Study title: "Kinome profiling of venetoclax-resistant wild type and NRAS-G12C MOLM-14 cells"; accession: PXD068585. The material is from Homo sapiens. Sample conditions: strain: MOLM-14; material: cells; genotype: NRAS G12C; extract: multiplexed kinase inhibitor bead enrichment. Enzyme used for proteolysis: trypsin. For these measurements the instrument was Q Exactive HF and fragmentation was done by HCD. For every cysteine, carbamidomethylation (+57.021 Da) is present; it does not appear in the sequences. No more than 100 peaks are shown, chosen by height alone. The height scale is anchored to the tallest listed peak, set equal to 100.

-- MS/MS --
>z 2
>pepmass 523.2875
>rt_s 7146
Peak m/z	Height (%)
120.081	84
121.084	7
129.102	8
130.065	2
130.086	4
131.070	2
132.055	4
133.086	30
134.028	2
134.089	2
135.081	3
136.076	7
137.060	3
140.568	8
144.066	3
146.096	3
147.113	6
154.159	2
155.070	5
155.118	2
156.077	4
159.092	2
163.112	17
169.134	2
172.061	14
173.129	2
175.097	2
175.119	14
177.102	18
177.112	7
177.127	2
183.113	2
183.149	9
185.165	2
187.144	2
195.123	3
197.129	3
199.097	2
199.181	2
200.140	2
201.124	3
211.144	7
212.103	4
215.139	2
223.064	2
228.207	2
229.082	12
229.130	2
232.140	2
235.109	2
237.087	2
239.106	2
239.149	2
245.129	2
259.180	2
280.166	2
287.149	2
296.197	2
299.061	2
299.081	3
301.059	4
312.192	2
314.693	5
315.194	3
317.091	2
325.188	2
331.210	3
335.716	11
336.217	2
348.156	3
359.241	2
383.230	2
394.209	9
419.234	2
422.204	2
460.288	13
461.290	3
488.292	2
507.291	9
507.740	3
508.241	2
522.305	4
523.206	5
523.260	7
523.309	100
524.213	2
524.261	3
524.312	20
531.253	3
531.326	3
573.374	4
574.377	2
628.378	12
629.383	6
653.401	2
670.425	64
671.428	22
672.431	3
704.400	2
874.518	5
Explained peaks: [(175.12, "y1"), (359.24, "y3"), (460.29, "y4"), (573.37, "y5"), (670.43, "y6"), (335.72, "y6²⁺"), (874.52, "y8"), (172.06, "b1"), (229.08, "b2"), (653.40, "y6-NH3"), (144.07, "a1"), (348.16, "a3"), (183.15, "internal PI-CO"), (187.14, "internal IT-CO"), (197.13, "internal IT-H2O"), (211.14, "internal PI"), (215.14, "internal IT"), (245.13, "internal FP"), (312.19, "internal PIT"), (383.23, "internal PITA"), (120.08, "immonium F"), (121.08, "immonium F 13C"), (336.22, "y6²⁺ 13C"), (461.29, "y4 13C"), (574.38, "y5 13C"), (671.43, "y6 13C"), (672.43, "y6 13C2")]
Proposed peptides:
- (ac)-EGFPITALR: 85%
- (ac)-EGFPITAIR: 5%
Elemental formula: C48H76N12O14
Mass error: +0.0 ppm
Share of listed intensity explained: 42%
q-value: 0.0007
Residues the ladder does not order: A7-L8